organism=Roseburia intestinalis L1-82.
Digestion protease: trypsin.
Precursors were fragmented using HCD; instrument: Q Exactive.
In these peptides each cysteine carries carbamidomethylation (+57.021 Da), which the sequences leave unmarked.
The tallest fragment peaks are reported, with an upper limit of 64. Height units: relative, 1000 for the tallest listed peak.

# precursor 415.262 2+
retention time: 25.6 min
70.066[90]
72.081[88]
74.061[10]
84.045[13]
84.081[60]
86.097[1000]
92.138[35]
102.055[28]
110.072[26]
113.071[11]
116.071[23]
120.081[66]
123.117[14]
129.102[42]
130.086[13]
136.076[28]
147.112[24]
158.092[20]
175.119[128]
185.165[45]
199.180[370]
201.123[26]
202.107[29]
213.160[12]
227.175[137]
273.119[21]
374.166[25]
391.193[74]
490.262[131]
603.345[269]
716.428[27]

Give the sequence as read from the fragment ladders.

Precursor (2+) at m/z 415.262: neutral mass 828.509 Da.

y series, read from the C-terminus, beginning at water plus a proton (19.018):
y1 175.119: +156.101 = R
y3 391.193: +216.074 = a gap (could be D + T, or E + S, in either order)
y4 490.262: +99.069 = V
y5 603.345: +113.083 = L/I
y6 716.428: +113.083 = L/I
Gap from the last y ion to MH+: 113.09 = L/I

These steps get as far as LLLV{216.074}R, leaving the gaps open. L = Leu or Ile.

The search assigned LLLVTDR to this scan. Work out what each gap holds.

Gap 216.074 -> TD (216.075)
Whole peptide: calculated 828.507 Da, measured 828.509.

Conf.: very high, 99%
Labelled peaks:
y1: 175.119
y3: 391.193
y4: 490.262
y5: 603.345
y6: 716.428
b2: 227.175
y1-NH3: 158.092
y2-NH3: 273.119
y3-NH3: 374.166
a2: 199.180
int. LV-CO: 185.165
int. VT: 201.123
int. LV: 213.160
imm(V): 72.081
imm(T): 74.061
imm(L/I): 86.097